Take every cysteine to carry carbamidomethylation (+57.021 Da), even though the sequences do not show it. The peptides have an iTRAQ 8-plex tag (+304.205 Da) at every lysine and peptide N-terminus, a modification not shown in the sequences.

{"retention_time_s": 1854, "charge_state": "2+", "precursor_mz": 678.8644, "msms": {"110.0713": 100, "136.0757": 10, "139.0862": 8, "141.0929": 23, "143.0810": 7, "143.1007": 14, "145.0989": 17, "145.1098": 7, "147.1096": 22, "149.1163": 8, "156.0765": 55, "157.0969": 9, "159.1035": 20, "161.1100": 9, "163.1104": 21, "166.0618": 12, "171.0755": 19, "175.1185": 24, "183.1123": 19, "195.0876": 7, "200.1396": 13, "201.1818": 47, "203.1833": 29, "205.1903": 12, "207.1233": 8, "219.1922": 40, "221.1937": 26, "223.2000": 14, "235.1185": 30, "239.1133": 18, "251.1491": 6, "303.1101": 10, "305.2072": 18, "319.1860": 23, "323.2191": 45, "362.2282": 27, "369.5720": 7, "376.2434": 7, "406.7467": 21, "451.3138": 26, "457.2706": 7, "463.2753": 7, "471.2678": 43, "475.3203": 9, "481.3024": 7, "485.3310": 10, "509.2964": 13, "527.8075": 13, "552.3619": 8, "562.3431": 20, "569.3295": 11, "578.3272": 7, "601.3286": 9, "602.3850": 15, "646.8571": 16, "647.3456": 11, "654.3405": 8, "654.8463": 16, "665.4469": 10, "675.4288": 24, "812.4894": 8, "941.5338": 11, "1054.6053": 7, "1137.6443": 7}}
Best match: GTVIHELM(+15.99)H 99%
Modifications: oxidation on M8
Molecular formula: C52[13C]7H97N16[15N]O17S
Bond coverage: 8 of 8
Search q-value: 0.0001
Neutral mass: 1355.714 Da
Order not fixed by the main ion series: none
Peak identities:
ion	m/z
imm. H	110.0713
y1	156.0765
y2-CH4SO	239.1133
y2	303.1101
b1	362.2282
b5++	406.7467
b2	463.2753
b6++	471.2678
b7++	527.8075
b3	562.3431
b8++	601.3286
precursor-CH4SO++	646.8571
b4	675.4288
b5	812.4894
b6	941.5338
b7	1054.6053
b8-CH4SO	1137.6443

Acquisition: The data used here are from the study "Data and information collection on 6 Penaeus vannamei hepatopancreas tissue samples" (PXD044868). Sample source (organism): Penaeus vannamei. Sample details: material: hepatopancreas; treatment: white spot syndrome virus infection; time: 12 h post infection. The digestion used trypsin. Acquisition was done on Q Exactive HF.